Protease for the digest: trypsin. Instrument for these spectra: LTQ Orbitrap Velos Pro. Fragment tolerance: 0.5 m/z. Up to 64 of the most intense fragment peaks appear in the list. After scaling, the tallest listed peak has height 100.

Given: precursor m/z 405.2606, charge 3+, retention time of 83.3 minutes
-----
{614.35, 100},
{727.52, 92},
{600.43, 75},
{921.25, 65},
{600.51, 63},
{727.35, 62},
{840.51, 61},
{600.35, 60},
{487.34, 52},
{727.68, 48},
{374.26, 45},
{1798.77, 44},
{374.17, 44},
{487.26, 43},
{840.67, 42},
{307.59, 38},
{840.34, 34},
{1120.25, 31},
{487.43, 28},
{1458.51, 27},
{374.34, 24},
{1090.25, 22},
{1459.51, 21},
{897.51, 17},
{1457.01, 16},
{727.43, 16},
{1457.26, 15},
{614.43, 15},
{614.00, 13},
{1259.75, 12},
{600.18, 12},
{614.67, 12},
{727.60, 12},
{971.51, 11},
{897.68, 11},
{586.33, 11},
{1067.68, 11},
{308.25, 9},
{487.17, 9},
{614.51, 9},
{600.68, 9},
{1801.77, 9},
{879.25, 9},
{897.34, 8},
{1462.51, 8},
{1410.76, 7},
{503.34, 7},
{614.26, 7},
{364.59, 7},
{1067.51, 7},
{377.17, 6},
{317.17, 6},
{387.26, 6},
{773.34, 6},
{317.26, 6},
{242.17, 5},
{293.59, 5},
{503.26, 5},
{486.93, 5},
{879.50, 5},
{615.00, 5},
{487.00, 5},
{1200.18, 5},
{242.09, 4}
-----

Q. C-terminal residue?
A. Lysine (K).

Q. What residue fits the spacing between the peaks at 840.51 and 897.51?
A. The two peaks differ by 57.00; this matches glycine (G), residue mass 57.02.

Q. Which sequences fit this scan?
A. KIPFQLIGGIK
ID confidence: secure

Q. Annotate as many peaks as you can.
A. 317.17 is y3, 374.26 is y4, 487.34 is y5, 600.43 is y6, 486.93 is y9^2, 614.35 is b5, 307.59 is b5^2, 727.52 is b6, 840.51 is b7, 897.51 is b8, 1067.68 is b10, 879.50 is b8-H2O